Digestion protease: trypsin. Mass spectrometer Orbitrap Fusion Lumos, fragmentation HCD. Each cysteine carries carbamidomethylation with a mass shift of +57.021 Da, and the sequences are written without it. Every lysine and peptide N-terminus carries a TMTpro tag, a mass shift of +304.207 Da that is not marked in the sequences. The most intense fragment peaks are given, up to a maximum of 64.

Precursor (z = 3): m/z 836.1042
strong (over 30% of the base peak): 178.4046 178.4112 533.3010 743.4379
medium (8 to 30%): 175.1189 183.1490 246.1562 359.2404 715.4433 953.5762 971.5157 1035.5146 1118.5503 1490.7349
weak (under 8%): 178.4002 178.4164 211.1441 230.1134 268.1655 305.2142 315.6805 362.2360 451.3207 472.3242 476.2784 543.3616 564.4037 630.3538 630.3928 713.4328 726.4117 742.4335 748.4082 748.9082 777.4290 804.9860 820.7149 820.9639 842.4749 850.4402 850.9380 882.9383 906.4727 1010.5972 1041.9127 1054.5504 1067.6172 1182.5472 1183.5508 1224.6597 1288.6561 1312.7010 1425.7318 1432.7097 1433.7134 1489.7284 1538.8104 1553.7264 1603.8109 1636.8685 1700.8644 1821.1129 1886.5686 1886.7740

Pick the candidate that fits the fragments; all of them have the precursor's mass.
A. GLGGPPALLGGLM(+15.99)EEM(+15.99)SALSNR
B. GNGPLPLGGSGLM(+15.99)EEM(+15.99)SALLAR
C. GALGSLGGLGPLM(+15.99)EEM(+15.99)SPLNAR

B

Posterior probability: 99%
Ions assigned:
y1: 175.1189
y2: 246.1562
internal GPL: 268.1655
whole tag: 305.2142
y3: 359.2404
b1: 362.2360
y4: 472.3242
b2: 476.2784
b3: 533.3010
y5: 543.3616
b4: 630.3538
y6: 630.3928
y7-CH4SO: 713.4328
a5: 715.4433
b5-NH3: 726.4117
b5: 743.4379
y7: 777.4290
y8-CH4SO: 842.4749
y8: 906.4727
b7: 953.5762
y9-CH4SO: 971.5157
b8: 1010.5972
y9: 1035.5146
b9: 1067.6172
y10-CH4SO: 1118.5503
y10: 1182.5472
y12-CH4SO: 1288.6561
y14-CH4SO: 1432.7097
y14-CH4SO iso1: 1433.7134
y15-CH4SO: 1489.7284
y15-CH4SO iso1: 1490.7349
y15: 1553.7264